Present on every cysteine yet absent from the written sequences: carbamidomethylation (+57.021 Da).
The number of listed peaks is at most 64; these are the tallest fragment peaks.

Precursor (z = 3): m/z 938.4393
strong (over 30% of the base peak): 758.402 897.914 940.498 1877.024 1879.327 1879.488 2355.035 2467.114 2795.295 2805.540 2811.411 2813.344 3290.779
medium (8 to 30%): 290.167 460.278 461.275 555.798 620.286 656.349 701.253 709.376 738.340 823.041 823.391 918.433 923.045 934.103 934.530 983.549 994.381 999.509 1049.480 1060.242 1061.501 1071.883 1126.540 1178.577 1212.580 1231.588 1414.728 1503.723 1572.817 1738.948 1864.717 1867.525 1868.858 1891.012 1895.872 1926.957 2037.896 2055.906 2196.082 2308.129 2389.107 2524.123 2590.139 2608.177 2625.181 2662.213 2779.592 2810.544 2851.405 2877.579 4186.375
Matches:
1) NYEFM[Oxidation]WNPHLGYILTCPSNLGTGL, probability 90%
Mods: oxidation on M5; Molecular formula: C128H185N31O37S2; Precursor mass error: -1.0 ppm; Share of listed intensity explained: 25%; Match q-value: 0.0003; Protein match: Creatine kinase B-type (Ckb, Q04447); Organism: Mus musculus; Precursor neutral mass: 2812.296 Da; Cleavage: one end was not made by the enzyme; Residues the ladder does not order: N1-M5, N7-L14, P17-N19, G23-L24
Fragment matches:
290.17 y3
460.28 y5
758.40 y8
918.43 y9
1926.96 y18
701.25 b5
897.91 b14(2+)
1895.87 b15
2055.91 b16
2467.11 b20
2524.12 b21
2625.18 b22
2196.08 y20-CH4SO
2037.90 b16-H2O
2608.18 b22-NH3

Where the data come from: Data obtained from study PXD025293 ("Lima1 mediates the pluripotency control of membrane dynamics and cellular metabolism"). The material is from Mus musculus. Sample conditions: treatment: proximity-dependent biotinylation of Lima1 interactors; extract: anti-biotin antibody enrichment of biotinylated peptides. The sample was digested using trypsin. Mass spectrometer: timsTOF Pro. The software merged each recognised isotope cluster into one peak at charge 1.